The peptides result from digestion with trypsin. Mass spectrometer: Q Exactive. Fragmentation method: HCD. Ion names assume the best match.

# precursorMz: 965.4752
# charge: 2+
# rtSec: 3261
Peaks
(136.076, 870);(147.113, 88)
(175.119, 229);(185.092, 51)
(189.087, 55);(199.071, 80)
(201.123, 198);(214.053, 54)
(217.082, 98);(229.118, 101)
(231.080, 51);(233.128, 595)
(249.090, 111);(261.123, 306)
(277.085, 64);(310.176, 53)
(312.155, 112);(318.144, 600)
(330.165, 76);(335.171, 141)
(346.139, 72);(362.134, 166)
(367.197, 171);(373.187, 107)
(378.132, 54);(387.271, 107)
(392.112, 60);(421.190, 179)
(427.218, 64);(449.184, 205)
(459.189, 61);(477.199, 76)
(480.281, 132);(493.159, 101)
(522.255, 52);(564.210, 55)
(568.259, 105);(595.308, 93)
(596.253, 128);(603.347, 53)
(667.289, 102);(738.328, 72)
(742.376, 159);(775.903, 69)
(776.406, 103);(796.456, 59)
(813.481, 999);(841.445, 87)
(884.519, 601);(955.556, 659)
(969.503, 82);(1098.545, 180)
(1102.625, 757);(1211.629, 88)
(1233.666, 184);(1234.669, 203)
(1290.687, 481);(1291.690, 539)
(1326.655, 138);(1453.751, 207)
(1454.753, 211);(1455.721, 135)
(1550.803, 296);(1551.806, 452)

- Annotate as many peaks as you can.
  {"175.119": "y1 +R", "387.271": "y3 +IV", "603.347": "y5 +SE", "813.481": "y7 +PL", "884.519": "y8 +A", "955.556": "y9 +A", "1102.625": "y10 +F", "1233.666": "y11 +M", "1290.687": "y12 +G", "1453.751": "y13 +Y", "1550.803": "y14 +P", "775.903": "y14++", "217.082": "b2 +DT", "477.199": "b4 +YP", "796.456": "y7-NH3", "199.071": "b2-H2O", "362.134": "b3-H2O", "459.189": "b4-H2O", "189.087": "a2", "201.123": "internal LS", "233.128": "internal YP-CO", "261.123": "internal YP", "312.155": "internal LSE-H2O", "318.144": "internal PYG", "330.165": "internal LSE", "421.190": "internal MFAA", "427.218": "internal PLSE", "449.184": "internal PYGM", "596.253": "internal PYGMF", "667.289": "internal PYGMFA", "136.076": "immonium Y", "776.406": "y14++ isotope", "1234.669": "y11 isotope", "1291.690": "y12 isotope", "1454.753": "y13 isotope", "1551.806": "y14 isotope"}

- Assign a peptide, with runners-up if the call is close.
  DTYPYGMFAAPLSEIVR - 99%